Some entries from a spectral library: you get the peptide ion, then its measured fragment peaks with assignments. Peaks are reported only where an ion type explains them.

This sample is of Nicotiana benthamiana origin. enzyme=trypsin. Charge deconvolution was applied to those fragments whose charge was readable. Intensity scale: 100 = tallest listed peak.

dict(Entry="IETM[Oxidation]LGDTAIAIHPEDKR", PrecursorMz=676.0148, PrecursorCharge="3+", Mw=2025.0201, productMz=np.array([1912.945,1783.900,1719.903,1682.854,1618.855,1535.819,1422.734,1365.714,1250.686,1149.639,1078.602,965.517,894.479,781.395,644.337,491.217,479.189,473.206,378.133,362.174,360.122,345.141,344.182,303.214,249.091,243.134,231.080,215.139,175.119,171.113,158.092,143.118,110.072,102.055]), i=np.array([6,29,17,14,6,66,75,13,18,12,16,35,17,52,67,9,4,9,4,7,12,7,10,100,28,41,6,44,29,4,4,4,21,8]), ann=["y17","y16","y16-64","y15","y15-64","y14","y13","y12","y11","y10","y9","y8","y7","y6","y5","b4","int(HPED)","b4-18","int(ETM[Oxidation])","int(TM[Oxidation]L)","int(ETM[Oxidation]-18)","int(GDTA)","b3","y2","int(TM[Oxidation])","b2","int(TM[Oxidation]-18)","a2","y1","int(LG)","y1-17","int(LG-28)","imm. H","imm. E"])
Reliability: 99%